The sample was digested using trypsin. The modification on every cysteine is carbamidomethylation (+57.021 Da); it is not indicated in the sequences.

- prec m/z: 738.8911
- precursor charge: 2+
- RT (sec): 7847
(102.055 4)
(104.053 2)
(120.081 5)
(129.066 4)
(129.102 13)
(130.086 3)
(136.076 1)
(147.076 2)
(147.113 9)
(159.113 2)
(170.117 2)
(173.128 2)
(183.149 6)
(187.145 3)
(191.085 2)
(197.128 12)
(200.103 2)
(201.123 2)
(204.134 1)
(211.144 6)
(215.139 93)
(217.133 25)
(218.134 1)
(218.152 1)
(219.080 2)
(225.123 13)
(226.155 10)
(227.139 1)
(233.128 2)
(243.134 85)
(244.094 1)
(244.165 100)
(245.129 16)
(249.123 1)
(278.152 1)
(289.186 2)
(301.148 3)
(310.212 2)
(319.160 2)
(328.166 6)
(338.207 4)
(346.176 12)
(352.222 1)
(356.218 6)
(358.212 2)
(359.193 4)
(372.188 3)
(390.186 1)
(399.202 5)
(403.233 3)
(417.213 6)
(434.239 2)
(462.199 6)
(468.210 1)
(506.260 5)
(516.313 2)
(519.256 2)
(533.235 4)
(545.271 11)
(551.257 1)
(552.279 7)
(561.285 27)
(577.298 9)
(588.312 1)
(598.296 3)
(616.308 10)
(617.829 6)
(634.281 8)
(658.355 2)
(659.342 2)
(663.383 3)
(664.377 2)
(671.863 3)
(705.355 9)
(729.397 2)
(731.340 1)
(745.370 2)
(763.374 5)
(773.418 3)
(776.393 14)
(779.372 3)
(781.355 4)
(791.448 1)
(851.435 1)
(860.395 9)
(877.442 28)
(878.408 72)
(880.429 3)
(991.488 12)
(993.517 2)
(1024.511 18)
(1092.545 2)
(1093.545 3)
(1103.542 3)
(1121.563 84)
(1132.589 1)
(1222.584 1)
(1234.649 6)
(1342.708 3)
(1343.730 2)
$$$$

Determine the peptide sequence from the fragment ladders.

Precursor (2+) at m/z 738.8911: neutral mass 1475.768 Da.

y ladder, starting at 19.018 for water plus a proton, read from the C-terminus:
y1 147.113: +128.095 = K
y2 244.165: +97.052 = P
y3 359.193: +115.028 = D
y4 506.260: +147.067 = F
y5 577.298: +71.038 = A
y6 705.355: +128.057 = Q
y7 776.393: +71.038 = A
y8 877.442: +101.049 = T
y9 1024.511: +147.069 = F
y10 1121.563: +97.052 = P
y11 1234.649: +113.086 = L/I
MH+ exceeds the last y ion by 242.13, corresponding to a mass that would fit E + L/I, or K + N

The b-ion series, read from the N-terminus, with a start of 1.007 (one proton):
b2 243.134: +242.127 = a mass that would fit E + L/I, or K + N
b3 356.218: +113.084 = L/I

These steps get as far as [242.127]LPFTAQAFDPK, leaving the gaps open. I and L are not distinguished.

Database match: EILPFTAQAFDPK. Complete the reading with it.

EI weighs 242.127, for the gap of 242.127.
The peptide's calculated mass is 1475.766 Da.

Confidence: 99%
Assigned peaks: {"y2": 244.17, "a2": 215.14, "b2": 243.13, "y10": 1121.56, "y8": 877.44, "y10²⁺": 561.29, "int. PF-CO": 217.13, "y9": 1024.51, "int. PF": 245.13, "y7": 776.39, "y1-H2O": 129.10, "b2-H2O": 225.12, "int. PFT": 346.18, "int. PFTAQ": 545.27, "int. PFTAQA": 616.31, "y2-H2O": 226.16, "y5": 577.30, "y6": 705.36, "y1": 147.11, "y10-H2O²⁺": 552.28, "int. PFTA": 417.21, "int. LP": 211.14, "int. LP-CO": 183.15, "int. QAFD": 462.20, "int. PFT-H2O": 328.17, "y11²⁺": 617.83, "y11": 1234.65, "b3": 356.22, "y4": 506.26, "F immonium": 120.08, "a1": 102.06, "b3-H2O": 338.21, "y3": 359.19, "int. TAQA": 372.19, "y1-NH3": 130.09, "int. AQ": 200.10, "int. LPF": 358.21, "int. FT": 249.12, "y2-NH3": 227.14, "int. PF-CO M+1": 218.13}